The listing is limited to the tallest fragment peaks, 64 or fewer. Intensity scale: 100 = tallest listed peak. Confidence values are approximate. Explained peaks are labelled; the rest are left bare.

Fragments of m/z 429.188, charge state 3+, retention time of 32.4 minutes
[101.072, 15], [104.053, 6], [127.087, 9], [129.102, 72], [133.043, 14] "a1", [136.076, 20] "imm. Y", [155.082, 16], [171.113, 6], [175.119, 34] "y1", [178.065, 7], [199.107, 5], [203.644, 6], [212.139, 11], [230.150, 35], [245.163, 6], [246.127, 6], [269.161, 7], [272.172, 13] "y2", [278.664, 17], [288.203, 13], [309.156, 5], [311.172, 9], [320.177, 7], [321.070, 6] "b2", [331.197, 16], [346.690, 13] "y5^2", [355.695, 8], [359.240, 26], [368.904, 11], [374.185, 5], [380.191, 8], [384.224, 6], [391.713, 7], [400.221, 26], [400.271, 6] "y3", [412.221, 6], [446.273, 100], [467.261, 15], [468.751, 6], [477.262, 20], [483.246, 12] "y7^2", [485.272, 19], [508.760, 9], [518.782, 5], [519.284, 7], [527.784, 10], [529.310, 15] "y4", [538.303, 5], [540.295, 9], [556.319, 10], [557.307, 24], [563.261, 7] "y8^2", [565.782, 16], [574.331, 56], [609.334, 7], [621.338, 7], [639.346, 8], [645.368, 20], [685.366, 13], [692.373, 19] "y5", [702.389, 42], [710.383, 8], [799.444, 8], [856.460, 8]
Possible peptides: {"C[Carbamidomethyl]C[Carbamidomethyl]C[Carbamidomethyl]IYEKPR": "near certain, 99%"}
PTMs: carbamidomethylation on C1, carbamidomethylation on C2 and carbamidomethylation on C3
Elemental formula: C52H84N16O16S3
Calculated mass: 1284.5413 Da
Share of listed intensity explained: 16%
Bonds covered: 7 of 8
Taxon: Mus musculus
Measured neutral mass: 1284.542 Da
Residues whose order the peaks leave open: C3-I4
Likely also present: TKTPGPGAQSALR, 3+, precursor 428.57. Ions: b2 230.150, y2 288.203, b3 331.197, y3 359.240, y4 446.273, b5 485.272, y5 574.331, b7 639.346, y6 645.368, y7 702.389, b8 710.383, y8 799.444, y9 856.460

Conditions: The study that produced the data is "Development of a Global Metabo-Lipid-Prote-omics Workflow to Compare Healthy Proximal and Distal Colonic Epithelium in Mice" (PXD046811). The origin of the sample is Mus musculus. The sample: genotype: wild type; health: healthy. Digestion was done with trypsin. Tandem mass spectra were obtained on Q Exactive HF-X by means of HCD fragmentation.